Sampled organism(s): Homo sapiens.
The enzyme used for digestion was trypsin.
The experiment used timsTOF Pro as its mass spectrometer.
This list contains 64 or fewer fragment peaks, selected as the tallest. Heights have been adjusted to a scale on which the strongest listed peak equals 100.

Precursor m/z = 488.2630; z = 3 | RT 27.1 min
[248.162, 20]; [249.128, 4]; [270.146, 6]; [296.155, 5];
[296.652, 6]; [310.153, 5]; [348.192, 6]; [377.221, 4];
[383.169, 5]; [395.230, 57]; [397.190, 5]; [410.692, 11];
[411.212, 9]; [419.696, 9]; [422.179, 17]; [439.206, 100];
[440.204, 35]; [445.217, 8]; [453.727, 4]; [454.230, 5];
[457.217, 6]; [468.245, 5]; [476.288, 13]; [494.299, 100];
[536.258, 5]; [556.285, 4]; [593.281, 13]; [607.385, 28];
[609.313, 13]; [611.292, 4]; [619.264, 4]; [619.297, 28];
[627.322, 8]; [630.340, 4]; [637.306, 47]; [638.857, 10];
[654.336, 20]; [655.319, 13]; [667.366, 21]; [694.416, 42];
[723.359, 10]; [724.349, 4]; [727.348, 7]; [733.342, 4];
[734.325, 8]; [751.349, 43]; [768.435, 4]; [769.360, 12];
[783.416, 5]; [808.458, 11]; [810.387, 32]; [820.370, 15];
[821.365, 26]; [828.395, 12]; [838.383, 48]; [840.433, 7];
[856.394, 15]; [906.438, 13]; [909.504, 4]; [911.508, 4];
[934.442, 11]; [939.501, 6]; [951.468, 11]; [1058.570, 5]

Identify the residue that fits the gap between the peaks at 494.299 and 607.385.
Gap of 113.086 observed, consistent with residue mass 113.084 for leucine or isoleucine (L/I).

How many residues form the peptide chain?
Residue count: 13.

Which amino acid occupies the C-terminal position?
Lysine [K].

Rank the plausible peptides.
EGNRPTNSIVFTK
Reliability: very high
Alternative assignments: none

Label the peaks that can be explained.
248.162: y2
395.230: y3
494.299: y4
607.385: y5
694.416: y6
808.458: y7
909.504: y8
638.857: y11++
667.366: y12++
457.217: b4
655.319: b6
769.360: b7
856.394: b8
377.221: y3-H2O
476.288: y4-H2O
630.340: y11-NH3++
439.206: b4-H2O
536.258: b5-H2O
637.306: b6-H2O
751.349: b7-H2O
838.383: b8-H2O
419.696: b8-H2O++
951.468: b9-H2O
627.322: a6
828.395: a8
348.192: VFT internal